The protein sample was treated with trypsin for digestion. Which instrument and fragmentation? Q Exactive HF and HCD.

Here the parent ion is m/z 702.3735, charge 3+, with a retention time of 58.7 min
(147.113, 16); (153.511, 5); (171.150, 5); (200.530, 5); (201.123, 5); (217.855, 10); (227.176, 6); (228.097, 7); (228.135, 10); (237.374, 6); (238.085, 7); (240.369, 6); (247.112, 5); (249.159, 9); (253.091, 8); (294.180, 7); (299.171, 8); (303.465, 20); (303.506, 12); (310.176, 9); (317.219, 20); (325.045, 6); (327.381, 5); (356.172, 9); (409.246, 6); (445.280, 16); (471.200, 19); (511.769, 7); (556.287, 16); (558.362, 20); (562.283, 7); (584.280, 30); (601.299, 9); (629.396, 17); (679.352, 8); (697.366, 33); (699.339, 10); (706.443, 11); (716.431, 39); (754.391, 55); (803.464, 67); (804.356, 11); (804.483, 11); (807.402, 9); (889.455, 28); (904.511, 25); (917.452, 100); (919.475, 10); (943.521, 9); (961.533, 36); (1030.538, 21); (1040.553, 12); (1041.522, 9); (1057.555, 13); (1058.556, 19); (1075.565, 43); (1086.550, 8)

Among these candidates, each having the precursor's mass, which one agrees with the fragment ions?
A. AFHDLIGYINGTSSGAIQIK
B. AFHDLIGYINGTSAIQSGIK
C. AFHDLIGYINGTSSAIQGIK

Best fit: C
Matched b and y ions stand at 15 for A, 15 for B and 17 for C.

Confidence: firm, 99%
Marked peaks: 917.452 (b8), 803.464 (y8), 754.391 (b7), 716.431 (y7), 961.533 (y10), 697.366 (b6), 584.280 (b5), 889.455 (a8), 904.511 (y9), 1030.538 (b9), 558.362 (y5), 317.219 (y3), 1058.556 (y11-NH3), 471.200 (b4), 629.396 (y6), 445.280 (y4), 556.287 (a5), 147.113 (y1), 228.135 (int. IN), 601.299 (b11++), 943.521 (y10-H2O), 356.172 (b3), 299.171 (int. IQG), 679.352 (b6-H2O), 253.091 (int. HD), 227.176 (int. LI)